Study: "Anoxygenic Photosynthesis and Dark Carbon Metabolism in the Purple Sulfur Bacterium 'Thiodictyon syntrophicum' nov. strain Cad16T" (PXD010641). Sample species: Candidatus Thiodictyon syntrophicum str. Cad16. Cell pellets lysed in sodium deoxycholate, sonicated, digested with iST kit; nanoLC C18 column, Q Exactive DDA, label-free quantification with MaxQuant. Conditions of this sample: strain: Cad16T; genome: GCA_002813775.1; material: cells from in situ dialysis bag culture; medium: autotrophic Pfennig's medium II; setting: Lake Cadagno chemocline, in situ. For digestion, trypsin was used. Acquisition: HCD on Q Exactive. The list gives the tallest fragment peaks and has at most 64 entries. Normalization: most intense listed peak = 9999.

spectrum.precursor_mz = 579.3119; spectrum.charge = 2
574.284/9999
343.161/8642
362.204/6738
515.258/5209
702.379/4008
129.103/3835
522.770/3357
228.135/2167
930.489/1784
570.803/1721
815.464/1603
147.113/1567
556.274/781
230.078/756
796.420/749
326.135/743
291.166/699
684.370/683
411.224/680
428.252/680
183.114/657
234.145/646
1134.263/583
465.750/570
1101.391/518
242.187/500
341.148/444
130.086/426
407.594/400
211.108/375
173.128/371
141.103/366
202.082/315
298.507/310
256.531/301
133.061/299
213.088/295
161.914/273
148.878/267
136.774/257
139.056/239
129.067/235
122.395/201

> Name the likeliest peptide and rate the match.
1. LNDLKPDAGSK [0.99]

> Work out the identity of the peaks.
internal AG 129.07, y1-H2O+ 129.10, y1-NH3+ 130.09, y1+ 147.11, internal ND-CO 202.08, b2-NH3+ 211.11, internal PD 213.09, b2+ 228.14, internal ND 230.08, y2+ 234.15, internal LK 242.19, y3+ 291.17, b3-NH3+ 326.14, internal PDAG 341.15, b3+ 343.16, y4+ 362.20, y9++ 465.75, y10++ 522.77, y6-H2O+ 556.27, precursor-NH3++ 570.80, y6+ 574.28, y7-H2O+ 684.37, y7+ 702.38, b7+ 796.42, y8+ 815.46, y9+ 930.49